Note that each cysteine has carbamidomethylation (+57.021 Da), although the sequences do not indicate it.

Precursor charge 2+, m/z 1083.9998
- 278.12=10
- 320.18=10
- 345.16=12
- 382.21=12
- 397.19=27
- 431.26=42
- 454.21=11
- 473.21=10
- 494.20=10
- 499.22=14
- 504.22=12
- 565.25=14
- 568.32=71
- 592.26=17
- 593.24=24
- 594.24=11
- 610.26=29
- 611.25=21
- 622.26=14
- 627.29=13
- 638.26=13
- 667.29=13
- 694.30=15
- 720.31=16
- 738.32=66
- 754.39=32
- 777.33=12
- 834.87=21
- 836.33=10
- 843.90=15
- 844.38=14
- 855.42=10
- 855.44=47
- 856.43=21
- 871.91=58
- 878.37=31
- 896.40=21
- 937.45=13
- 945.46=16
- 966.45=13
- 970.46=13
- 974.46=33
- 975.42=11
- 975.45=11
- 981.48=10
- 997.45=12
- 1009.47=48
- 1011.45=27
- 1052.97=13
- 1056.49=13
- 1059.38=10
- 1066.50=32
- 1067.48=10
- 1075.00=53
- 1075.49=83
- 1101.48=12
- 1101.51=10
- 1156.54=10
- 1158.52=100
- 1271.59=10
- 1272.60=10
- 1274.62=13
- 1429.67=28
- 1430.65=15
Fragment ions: 431.26 y4, 568.32 y5, 754.39 y7, 855.44 y8, 970.46 y9, 1101.51 y10, 1158.52 y11, 1271.59 y12, 1429.67 y14, 871.91 y18++, 945.46 y19++, 278.12 b3, 610.26 b6, 667.29 b7, 738.32 b8, 896.40 b10, 1009.47 b11, 1066.50 b12, 627.29 y12-H2O++, 834.87 y17-NH3++, 592.26 b6-H2O, 593.24 b6-NH3, 720.31 b8-H2O, 777.33 b9-H2O, 878.37 b10-H2O, 981.48 a11, 1075.00 parent-H2O++, 1075.49 parent-NH3++, 1272.60 y12 isotope
Sequence: GYGFGQGAGTLGMDTGEHLGNK
Reliability: secure
Alternatives: none in contention
Calculated mass: 2165.9800 Da
Mass error: +2.3 ppm
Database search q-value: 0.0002
Neutral mass: 2165.985 Da
Residues whose order the peaks leave open: G1-G3, G5-Q6, G9-T10, G16-E17, L19-K22

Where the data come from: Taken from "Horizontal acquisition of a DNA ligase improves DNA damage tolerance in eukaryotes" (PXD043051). Species of origin: Adineta vaga. For digestion, trypsin was used. Data acquired on timsTOF Pro.